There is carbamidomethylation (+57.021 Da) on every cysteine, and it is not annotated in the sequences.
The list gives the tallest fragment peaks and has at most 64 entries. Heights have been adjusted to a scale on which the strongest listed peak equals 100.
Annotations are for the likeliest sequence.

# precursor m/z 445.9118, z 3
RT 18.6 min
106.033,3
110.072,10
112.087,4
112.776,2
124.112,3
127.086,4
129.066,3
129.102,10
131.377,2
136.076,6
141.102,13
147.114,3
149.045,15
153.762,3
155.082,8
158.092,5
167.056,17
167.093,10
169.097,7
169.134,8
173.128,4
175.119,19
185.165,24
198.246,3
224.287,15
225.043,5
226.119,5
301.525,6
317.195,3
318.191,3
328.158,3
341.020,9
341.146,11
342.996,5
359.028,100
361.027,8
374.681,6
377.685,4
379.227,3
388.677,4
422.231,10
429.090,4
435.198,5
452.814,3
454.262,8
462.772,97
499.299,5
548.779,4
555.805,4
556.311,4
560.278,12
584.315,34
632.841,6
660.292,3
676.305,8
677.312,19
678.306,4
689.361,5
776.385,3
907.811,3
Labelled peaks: 112.087 -> imm(R-NH3) | 141.102 -> a2 | 158.092 -> y1-NH3 | 169.097 -> b2 | 175.119 -> y1 | 226.119 -> b3 | 341.146 -> internal-PGAD | 422.231 -> y12+++ | 454.262 -> y8-NH3++ | 462.772 -> y8++ | 499.299 -> y4 | 555.805 -> y10++ | 556.311 -> y10++ 13C | 584.315 -> y11++ | 632.841 -> y12++
Likeliest peptide: APGADPATRPVQR
Est. probability: 99%
Mods: none; Formula: C56H94N20O18; Matched intensity: 38%; Backbone bonds with an ion: 6 of 12; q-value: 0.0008

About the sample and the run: The biological material was derived from Streptomyces peucetius subsp. caesius. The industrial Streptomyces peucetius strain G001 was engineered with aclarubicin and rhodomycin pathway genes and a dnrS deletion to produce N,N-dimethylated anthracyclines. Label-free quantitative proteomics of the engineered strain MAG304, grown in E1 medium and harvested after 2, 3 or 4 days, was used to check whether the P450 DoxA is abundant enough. The peptides result from digestion with trypsin. Run on Q Exactive HF, fragmented with HCD.